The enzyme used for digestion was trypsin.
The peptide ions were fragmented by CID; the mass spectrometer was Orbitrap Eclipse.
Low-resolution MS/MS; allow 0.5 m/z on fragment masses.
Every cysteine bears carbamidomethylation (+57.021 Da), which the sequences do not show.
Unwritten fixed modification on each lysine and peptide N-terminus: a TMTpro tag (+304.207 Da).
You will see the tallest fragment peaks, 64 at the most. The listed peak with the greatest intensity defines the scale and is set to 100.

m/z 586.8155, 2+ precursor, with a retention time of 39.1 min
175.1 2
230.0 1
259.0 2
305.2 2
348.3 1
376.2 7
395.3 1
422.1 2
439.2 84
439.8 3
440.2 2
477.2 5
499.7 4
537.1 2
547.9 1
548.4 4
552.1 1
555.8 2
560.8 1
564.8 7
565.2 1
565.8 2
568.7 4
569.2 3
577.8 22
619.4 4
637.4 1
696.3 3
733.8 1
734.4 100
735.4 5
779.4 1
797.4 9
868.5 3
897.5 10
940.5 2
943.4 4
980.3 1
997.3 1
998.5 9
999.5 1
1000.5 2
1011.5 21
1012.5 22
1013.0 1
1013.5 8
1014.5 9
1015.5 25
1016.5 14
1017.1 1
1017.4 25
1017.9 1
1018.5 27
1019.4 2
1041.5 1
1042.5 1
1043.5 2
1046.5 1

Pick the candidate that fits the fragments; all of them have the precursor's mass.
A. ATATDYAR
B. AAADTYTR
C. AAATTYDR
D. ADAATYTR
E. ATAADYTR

Candidate E.

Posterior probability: 99%
Interpreted peaks:
ion	m/z
b5	734.4
y3	439.2
precursor-H2O++	577.8
b6	897.5
y7	797.4
b7	998.5
b1	376.2
b5 iso1	735.4
b2	477.2
b3	548.4
b4	619.4
y6	696.3
y3-NH3	422.1
y1	175.1
b7 iso1	999.5